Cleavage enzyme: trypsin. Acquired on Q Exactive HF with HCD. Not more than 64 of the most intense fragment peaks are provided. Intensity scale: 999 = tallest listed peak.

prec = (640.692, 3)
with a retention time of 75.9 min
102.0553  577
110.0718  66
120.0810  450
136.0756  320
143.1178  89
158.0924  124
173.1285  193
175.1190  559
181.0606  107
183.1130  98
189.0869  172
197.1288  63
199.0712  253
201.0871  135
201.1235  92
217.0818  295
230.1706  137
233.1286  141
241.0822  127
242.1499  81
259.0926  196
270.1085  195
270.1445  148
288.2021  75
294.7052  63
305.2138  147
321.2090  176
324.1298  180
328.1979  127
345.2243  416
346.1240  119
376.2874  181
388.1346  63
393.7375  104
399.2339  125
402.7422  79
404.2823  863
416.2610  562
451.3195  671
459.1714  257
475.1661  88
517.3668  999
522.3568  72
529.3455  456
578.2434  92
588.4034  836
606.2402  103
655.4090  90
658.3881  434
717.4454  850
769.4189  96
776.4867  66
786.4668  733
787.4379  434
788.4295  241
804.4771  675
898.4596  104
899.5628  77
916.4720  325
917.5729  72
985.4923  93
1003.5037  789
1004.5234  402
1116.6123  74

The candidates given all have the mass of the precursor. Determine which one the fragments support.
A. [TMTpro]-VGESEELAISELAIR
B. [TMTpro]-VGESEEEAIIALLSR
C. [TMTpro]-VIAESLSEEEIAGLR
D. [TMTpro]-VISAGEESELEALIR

[TMTpro]-VIAESLSEEEIAGLR, listed as C. b and y ions matched to peaks: 3 for A, 2 for B, 13 for C and 4 for D.

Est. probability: 99%
Ions assigned: 517.3668 -> b2+, 404.2823 -> b1+, 717.4454 -> b4+, 588.4034 -> b3+, 1003.5037 -> y9+, 786.4668 -> b5-H2O+, 804.4771 -> b5+, 102.0553 -> Imm-E, 416.2610 -> y4+, 175.1190 -> y1+, 529.3455 -> y5+, 658.3881 -> y6+, 345.2243 -> y3+, 916.4720 -> y8+, 217.0818 -> internal-ES, 199.0712 -> internal-ES-H2O, 259.0926 -> internal-EE, 173.1285 -> internal-SL-CO, 376.2874 -> a1+, 189.0869 -> internal-ES-CO, 305.2138 -> cleaved tag, 201.0871 -> internal-AE, 328.1979 -> y3-NH3+, 241.0822 -> internal-EE-H2O, 399.2339 -> y4-NH3+, 158.0924 -> y1-NH3+, 346.1240 -> internal-SEE, 898.4596 -> y8-H2O+, 183.1130 -> internal-SL-H2O, 769.4189 -> y7-H2O+, 985.4923 -> y9-H2O+, 201.1235 -> internal-SL, 475.1661 -> internal-SEEE, 242.1499 -> internal-IAG, 288.2021 -> y2+, 776.4867 -> a5+, 388.1346 -> internal-EEE